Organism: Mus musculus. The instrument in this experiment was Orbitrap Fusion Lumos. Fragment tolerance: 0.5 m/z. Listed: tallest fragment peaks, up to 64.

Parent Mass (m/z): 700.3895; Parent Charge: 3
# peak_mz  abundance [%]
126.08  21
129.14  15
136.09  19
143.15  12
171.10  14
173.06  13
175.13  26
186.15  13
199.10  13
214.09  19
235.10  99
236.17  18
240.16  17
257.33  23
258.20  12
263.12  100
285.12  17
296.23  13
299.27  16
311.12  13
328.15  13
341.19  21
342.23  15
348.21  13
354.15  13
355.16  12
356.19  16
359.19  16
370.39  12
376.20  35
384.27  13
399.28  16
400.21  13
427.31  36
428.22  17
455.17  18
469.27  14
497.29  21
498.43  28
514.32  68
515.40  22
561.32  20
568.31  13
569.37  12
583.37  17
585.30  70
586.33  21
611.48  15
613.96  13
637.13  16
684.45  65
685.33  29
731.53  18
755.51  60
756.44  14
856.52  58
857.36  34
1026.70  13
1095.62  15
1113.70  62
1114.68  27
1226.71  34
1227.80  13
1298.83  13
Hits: none found
Precursor neutral mass: 2098.147 Da